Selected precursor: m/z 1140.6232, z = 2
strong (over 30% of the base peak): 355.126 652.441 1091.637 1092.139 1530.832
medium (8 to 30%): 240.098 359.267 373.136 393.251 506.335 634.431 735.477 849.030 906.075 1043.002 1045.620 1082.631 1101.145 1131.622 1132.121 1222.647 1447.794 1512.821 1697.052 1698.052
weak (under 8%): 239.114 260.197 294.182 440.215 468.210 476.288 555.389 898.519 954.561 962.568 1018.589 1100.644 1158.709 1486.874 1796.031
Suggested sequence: EQDLPLAEAVRPKT[Phospho]PPVVIK [99%]
Order not fixed by the main ion series: E1-D3, L4-R11, P12-K13, P16-V17, I19-K20
Fragment assignments: 652.441 [y6], 1092.139 [prec-H3PO4 2+ iso1], 1530.832 [b14-H3PO4], 1091.637 [prec-H3PO4 2+], 355.126 [b3-H2O], 1132.121 [prec-NH3 2+], 1447.794 [b13], 373.136 [b3], 1222.647 [b11], 1698.052 [y16-H3PO4 iso1], 240.098 [b2-H2O], 735.477 [y7-H3PO4], 1131.622 [prec-H2O 2+], 1697.052 [y16-H3PO4], 393.251 [int. PPVV], 359.267 [y3], 849.030 [y16-H3PO4 2+], 506.335 [int. PPVVI], 468.210 [b4-H2O], 954.561 [y17 2+], 294.182 [int. PPV], 555.389 [y5], 1018.589 [b19-H3PO4 2+], 260.197 [y2]

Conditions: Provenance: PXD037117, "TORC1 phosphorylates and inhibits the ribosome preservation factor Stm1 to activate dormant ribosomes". The study's record names Saccharomyces cerevisiae and Homo sapiens. The sample: extract: phosphopeptides (Fe(III)-IMAC enrichment). Measured on Orbitrap Fusion Lumos.